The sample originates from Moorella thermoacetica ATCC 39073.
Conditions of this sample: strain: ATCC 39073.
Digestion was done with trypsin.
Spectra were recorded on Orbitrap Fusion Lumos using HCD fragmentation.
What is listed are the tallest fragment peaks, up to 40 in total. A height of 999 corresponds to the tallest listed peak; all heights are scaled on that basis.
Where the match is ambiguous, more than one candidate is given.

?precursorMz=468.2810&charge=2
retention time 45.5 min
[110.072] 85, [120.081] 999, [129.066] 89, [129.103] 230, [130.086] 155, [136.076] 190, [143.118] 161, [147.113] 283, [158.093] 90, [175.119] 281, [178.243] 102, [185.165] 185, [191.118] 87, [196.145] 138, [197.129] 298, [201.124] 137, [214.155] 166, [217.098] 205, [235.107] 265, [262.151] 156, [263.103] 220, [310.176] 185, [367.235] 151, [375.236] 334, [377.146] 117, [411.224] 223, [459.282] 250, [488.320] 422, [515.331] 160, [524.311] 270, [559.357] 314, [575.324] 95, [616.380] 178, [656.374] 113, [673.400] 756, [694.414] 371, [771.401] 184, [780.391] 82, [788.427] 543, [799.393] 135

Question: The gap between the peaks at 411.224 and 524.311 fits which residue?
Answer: A difference of 113.087 is observed; it matches leucine or isoleucine (L/I), residue mass 113.084.

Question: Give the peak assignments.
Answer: 147.11 = y1 +K, 310.18 = y2 +Y, 411.22 = y3 +T, 524.31 = y4 +I, 694.41 = y6 +GI, 129.10 = y1-H2O, 130.09 = y1-NH3, 214.16 = a2, 459.28 = precursor-H2O^2, 136.08 = imm(Y)

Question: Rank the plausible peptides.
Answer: QIGIITYK (0.99)
Probable co-eluting peptide: FDNALLSR, charge 2, m/z 468.25; its peaks: 175.12 = y1, 262.15 = y2, 263.10 = b2, 375.24 = y3, 377.15 = b3, 488.32 = y4, 559.36 = y5, 673.40 = y6, 788.43 = y7